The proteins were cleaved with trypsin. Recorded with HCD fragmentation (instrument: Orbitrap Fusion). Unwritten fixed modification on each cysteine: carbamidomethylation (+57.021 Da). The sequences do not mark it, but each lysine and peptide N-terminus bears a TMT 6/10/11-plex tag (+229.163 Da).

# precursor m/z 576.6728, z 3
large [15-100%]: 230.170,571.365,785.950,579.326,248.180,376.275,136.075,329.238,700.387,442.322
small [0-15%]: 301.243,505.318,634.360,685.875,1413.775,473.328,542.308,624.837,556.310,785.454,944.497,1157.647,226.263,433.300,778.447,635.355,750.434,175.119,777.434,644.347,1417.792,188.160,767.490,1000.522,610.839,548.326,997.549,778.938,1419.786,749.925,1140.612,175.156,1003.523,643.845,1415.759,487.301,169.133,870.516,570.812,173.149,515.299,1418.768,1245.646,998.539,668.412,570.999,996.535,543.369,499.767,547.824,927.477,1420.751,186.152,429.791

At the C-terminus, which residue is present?
Lysine, written K.

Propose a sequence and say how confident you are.
VIEPVGNREEK
ID confidence: secure

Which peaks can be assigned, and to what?
230.170 cleaved tag, 301.243 a1, 329.238 b1, 376.275 y1, 442.322 b2, 505.318 y2, 543.369 a3, 547.824 b8++, 570.812 y8-NH3++, 570.999 precursor-NH3+++, 571.365 b3, 579.326 y8++, 634.360 y3, 643.845 y9++, 644.347 y9++ isotope, 668.412 b4, 700.387 y10++, 767.490 b5, 944.497 y6-NH3, 1140.612 y8-NH3, 1157.647 y8